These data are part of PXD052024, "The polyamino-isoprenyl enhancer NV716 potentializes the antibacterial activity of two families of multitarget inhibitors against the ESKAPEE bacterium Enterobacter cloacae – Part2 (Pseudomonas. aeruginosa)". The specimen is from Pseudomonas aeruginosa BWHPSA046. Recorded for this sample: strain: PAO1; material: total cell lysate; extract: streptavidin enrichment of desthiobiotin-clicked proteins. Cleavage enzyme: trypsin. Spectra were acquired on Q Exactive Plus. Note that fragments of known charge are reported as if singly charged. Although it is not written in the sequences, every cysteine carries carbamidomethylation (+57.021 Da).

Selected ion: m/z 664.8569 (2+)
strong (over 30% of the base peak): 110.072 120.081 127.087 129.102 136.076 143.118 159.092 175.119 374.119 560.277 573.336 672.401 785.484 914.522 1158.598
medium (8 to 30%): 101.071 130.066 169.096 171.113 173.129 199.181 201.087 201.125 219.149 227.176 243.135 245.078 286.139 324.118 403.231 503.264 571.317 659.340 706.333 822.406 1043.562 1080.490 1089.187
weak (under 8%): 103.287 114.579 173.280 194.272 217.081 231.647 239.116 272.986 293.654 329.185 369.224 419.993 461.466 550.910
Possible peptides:
#1 AVDEEIVGLVER, probability 99%
PTMs: none
Monoisotopic mass: 1327.6983 Da
Precursor mass error: +0.7 ppm
Bond coverage: 8 of 11
Observed mass: 1327.699 Da
Peak labels: a2 143.118 | b2 171.113 | y1 175.119 | internal DE-CO 217.081 | internal EI 243.135 | internal DE 245.078 | b3 286.139 | internal DEE 374.119 | y3 403.231 | y5 573.336 | y6 672.401 | y7 785.484 | y8 914.522 | y9 1043.562 | y10 1158.598